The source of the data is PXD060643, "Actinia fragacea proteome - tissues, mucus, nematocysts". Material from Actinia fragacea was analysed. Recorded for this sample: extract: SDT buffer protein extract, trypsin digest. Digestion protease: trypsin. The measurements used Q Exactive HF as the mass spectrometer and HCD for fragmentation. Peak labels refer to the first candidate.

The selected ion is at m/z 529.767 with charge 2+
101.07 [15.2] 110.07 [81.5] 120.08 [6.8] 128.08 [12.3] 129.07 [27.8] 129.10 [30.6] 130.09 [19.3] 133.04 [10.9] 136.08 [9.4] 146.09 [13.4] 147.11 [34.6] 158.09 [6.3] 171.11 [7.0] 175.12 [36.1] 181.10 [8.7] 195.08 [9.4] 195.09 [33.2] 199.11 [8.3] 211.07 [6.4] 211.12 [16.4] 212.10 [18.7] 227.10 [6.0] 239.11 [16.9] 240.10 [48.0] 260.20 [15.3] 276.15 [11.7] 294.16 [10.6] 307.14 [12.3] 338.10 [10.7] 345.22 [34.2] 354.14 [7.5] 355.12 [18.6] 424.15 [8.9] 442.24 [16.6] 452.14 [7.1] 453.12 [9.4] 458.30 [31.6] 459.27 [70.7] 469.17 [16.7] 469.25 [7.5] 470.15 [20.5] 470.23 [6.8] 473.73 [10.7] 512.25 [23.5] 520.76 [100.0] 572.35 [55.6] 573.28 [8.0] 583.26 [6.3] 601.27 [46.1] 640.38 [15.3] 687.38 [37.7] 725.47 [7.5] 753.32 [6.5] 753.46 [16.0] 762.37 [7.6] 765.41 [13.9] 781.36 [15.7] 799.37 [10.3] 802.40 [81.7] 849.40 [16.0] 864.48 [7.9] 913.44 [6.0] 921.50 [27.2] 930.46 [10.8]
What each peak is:
y1 +R	175.12
y3 +GI	345.22
y4 +N	459.27
y5 +I	572.35
y6 +D	687.38
y7 +D	802.40
y8 +Q	930.46
y1-NH3	158.09
y4-NH3	442.24
y8-NH3	913.44
b2-H2O	239.11
b2-NH3	240.10
b3-H2O	354.14
b3-NH3	355.12
b4-H2O	469.17
b4-NH3	470.15
b7-H2O	753.32
a1	101.07
prec-H2O^2+	520.76
int. GI	171.11
Possible identities: {"QQDDINGIR": 0.99}
PTMs: none
Molecular formula: C42H71N15O17
Calculated mass: 1057.5152 Da
Share of listed intensity explained: 46%
Backbone bonds with an ion: 7 of 8
From protein: Hatching enzyme-like (LOC116291179, A0A6P8HNG7)
Residues: 243-251
Neutral mass: 1057.519 Da
Peptide ends: one end was not made by the enzyme
Order not shown by the fragments: G7-I8